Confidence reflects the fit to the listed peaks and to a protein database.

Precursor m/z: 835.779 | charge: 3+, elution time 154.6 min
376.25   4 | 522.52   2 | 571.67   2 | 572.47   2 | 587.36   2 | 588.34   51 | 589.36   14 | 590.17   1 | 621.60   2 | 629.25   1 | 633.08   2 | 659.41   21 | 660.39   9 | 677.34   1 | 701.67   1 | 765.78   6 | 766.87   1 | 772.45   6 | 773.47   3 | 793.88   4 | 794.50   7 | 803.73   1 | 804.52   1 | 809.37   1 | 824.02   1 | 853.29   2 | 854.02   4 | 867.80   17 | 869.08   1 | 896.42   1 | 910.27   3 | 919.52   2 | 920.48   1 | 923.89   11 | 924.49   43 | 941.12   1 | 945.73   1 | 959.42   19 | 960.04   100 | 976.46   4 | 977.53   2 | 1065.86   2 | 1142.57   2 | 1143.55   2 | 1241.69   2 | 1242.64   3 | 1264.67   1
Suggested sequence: [TMT6plex]-HESAEIFVVC[Carbamidomethyl]QGFLAPDK[TMT6plex]
Estimated confidence: secure, 99%
Mods: a TMT 6/10/11-plex tag on the N-terminus, carbamidomethylation on C10 and a TMT 6/10/11-plex tag on K18 | Chemical formula: C108[13C]8H179N25[15N]2O32S | Monoisotopic mass: 2504.3139 Da | Share of listed intensity explained: 47% | Protein match: pre-rRNA 2'-O-ribose RNA methyltransferase FTSJ3 (FTSJ3, Q8IY81) | Taxon: Homo sapiens
Fragment assignments:
| m/z | ion |
|---|---|
| 376.25 | y1 |
| 588.34 | y3 |
| 659.41 | y4 |
| 772.45 | y5 |
| 919.52 | y6 |
| 976.46 | y7 |
| 1264.67 | y9 |
| 522.52 | b7++ |
| 1241.69 | b9 |
| 793.88 | b12++ |
| 867.80 | b13++ |
| 923.89 | b14++ |
| 959.42 | b15++ |
| 589.36 | y3 iso1 |
| 660.39 | y4 iso1 |
| 773.47 | y5 iso1 |
| 920.48 | y6 iso1 |
| 977.53 | y7 iso1 |

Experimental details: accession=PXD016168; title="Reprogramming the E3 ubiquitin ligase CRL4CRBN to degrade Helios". The biological source of the sample is Homo sapiens. Sample conditions: run type: fraction series; strain: Jurkat; material: cells; health: T-cell acute lymphoblastic leukemia cell line; time: 4 hours; tmt channels: vehicle (DMSO) x3, ALV1 1 µM, ALV2 1 µM; fraction: 1. For digestion, trypsin was used. The mass spectrometer used was Orbitrap Fusion Lumos, with CID as the fragmentation method. Fragment m/z values are accurate only to about 0.5.